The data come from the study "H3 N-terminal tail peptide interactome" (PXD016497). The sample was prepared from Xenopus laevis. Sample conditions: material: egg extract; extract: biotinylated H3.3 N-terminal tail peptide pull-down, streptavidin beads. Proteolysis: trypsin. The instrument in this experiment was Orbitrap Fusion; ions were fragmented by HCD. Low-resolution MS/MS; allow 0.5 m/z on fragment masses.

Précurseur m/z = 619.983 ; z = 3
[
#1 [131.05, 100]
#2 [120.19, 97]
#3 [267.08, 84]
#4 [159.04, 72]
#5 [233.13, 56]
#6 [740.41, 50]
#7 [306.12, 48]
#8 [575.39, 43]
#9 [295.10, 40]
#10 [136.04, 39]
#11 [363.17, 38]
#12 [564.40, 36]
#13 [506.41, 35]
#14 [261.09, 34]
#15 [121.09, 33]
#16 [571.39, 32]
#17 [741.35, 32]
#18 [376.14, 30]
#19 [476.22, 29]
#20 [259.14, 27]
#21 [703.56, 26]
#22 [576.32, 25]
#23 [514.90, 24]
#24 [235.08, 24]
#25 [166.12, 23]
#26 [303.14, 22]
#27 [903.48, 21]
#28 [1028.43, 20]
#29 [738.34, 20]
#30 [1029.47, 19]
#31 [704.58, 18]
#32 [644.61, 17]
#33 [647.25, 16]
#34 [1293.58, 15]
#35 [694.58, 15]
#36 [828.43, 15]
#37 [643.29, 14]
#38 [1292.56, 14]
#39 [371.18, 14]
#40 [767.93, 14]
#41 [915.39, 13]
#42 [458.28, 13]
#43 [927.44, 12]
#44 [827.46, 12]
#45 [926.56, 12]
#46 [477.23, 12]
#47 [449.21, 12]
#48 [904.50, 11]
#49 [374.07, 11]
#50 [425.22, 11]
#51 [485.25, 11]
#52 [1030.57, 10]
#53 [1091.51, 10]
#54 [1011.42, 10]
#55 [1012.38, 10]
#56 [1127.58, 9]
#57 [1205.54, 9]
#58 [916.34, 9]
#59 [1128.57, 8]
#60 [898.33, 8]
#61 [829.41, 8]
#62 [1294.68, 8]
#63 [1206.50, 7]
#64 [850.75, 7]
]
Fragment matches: 166.12 y1 +F, 506.41 y4 +KLV, 643.29 y5 +H, 740.41 y6 +P, 903.48 y7 +Y, 1091.51 y9 +GM, 1205.54 y10 +N, 1292.56 y11 +S, 647.25 y11++, 703.56 y12++ +L, 850.75 y14++ +FF, 159.04 b2 +SA, 306.12 b3 +F, 694.58 y12-H2O++, 767.93 y13-H2O++, 131.05 a2, 425.22 a4, 120.19 Imm-F, 136.04 Imm-Y, 904.50 y7 iso1, 1206.50 y10 iso1
Proposed sequence: SAFFLSNGMYPHKLVF (confident)
Modifications: none
Molecular formula: C90H128N20O21S
Share of listed intensity explained: 41%
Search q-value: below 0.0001